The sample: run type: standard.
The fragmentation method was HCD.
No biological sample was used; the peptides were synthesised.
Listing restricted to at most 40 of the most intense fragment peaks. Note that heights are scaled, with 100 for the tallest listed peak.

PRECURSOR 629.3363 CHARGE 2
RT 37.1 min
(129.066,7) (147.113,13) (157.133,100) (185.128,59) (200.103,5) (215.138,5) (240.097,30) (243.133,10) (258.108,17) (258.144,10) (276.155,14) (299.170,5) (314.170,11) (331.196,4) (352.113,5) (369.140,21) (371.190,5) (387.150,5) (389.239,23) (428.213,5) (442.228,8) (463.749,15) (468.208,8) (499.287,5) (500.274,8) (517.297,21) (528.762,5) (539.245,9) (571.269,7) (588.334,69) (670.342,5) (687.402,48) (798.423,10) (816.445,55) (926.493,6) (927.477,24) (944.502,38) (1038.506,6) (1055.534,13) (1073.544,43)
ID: ALEQEVAQLEK, probability 0.99
Bonds covered: 9 of 10
Measured neutral mass: 1256.658 Da
Order not shown by the fragments: A1-L2
Explained peaks:
147.113	y1
157.133	a2
185.128	b2
200.103	AQ internal
215.138	LE-CO internal
240.097	EQ-H2O internal
243.133	LE internal
258.108	EQ internal
258.144	y2-H2O
276.155	y2
299.170	VAQ internal
314.170	b3
369.140	EQE-H2O internal
371.190	LEQ internal
387.150	EQE internal
389.239	y3
428.213	QEVA internal
442.228	b4
463.749	y8-H2O(2+)
499.287	y4-H2O
500.274	y4-NH3
517.297	y4
528.762	y9-NH3(2+)
571.269	b5
588.334	y5
670.342	b6
687.402	y6
816.445	y7
926.493	y8-H2O
927.477	y8-NH3
944.502	y8
1055.534	y9-H2O
1073.544	y9